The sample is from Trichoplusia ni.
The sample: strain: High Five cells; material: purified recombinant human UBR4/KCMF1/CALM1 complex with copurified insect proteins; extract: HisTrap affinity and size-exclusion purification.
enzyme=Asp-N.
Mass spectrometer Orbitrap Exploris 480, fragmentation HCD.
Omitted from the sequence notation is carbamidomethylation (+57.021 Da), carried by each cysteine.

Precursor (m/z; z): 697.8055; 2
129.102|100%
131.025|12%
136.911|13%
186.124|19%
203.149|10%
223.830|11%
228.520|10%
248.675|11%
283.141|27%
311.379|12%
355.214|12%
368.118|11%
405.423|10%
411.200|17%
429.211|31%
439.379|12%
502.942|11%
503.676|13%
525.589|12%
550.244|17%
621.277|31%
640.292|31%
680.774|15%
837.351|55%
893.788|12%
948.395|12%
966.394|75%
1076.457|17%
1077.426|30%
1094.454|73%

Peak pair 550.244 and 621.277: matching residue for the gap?
A residue mass of 71.037, that of alanine (A), matches the observed gap of 71.033.

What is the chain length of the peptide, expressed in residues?
Peptide length = 12 residues.

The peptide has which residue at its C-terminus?
It is cysteine (C).

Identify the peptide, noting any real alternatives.
DGKQESEASRQC (0.99)

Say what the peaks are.
186.124 GK internal, 283.141 b3-H2O, 411.200 b4-H2O, 429.211 b4, 550.244 y4, 621.277 y5, 640.292 y11²⁺, 837.351 y7, 966.394 y8, 1077.426 y9-NH3, 1094.454 y9

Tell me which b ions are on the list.
b4.

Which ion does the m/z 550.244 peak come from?
m/z 550.244 is identified as y4, representing the last 4 residues (SRQC), charge 1+.

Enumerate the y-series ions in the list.
y4, y5, y7, y8, y9 and y11.

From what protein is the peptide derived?
Rab GTPase-binding effector protein 1 isoform X1 (LOC113502180, A0A7E5WFD3), residues 208 to 219.